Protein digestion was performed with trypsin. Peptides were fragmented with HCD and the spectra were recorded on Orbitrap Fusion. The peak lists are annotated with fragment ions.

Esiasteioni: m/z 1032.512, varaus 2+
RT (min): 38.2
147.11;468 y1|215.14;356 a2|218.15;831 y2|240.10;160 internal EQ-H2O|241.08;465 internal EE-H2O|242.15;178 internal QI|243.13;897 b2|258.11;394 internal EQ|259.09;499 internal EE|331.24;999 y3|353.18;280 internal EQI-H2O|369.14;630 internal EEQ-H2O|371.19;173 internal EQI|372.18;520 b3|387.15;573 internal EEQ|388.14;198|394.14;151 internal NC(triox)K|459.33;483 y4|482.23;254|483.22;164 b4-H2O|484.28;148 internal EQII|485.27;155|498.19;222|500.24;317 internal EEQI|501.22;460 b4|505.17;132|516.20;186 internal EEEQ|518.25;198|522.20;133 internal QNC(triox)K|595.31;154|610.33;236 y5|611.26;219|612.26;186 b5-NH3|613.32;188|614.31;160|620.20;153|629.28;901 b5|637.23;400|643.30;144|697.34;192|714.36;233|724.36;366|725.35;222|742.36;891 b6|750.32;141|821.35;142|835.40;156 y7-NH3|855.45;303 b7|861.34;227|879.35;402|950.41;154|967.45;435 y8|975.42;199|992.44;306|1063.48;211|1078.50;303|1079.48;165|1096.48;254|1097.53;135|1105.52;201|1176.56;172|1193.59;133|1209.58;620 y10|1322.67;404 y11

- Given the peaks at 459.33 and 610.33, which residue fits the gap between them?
  The residue mass of cysteine (C) with trioxidation is 150.99, which matches the gap of 151.00.

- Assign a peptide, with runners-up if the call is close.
  * LEEEQIILEDQNC(triox)KLAK, probability 0.85